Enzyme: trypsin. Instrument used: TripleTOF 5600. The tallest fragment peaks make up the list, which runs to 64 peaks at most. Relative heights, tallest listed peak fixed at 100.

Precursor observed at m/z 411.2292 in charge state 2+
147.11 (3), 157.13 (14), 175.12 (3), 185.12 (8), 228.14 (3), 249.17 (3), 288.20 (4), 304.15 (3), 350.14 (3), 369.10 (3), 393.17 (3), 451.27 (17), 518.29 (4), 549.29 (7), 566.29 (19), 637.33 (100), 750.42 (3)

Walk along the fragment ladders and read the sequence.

From precursor m/z 411.2292 and charge 2+, the neutral mass comes to 820.444 Da.

The y ions, taken from the C-terminus, build up from water plus a proton (19.018):
y1 175.12: +156.10 = R
y3 451.27: +276.15 = a gap consistent with L/I + Y
y4 566.29: +115.02 = D
y5 637.33: +71.04 = A
y6 750.42: +113.09 = L/I
Spacing between the final y ion and MH+: 71.03 = A

Result: ALAD(276.15 Da)R, incomplete where a mass is shown. Any L could be I.

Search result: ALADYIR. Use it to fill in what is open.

276.15 = YI (calculated 276.147)
Whole peptide: calculated 820.444 Da, measured 820.444.

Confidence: confident, 98%
Fragment assignments: 157.13 -> a2 | 175.12 -> y1 | 350.14 -> int(ADY) | 451.27 -> y3 | 566.29 -> y4 | 637.33 -> y5 | 750.42 -> y6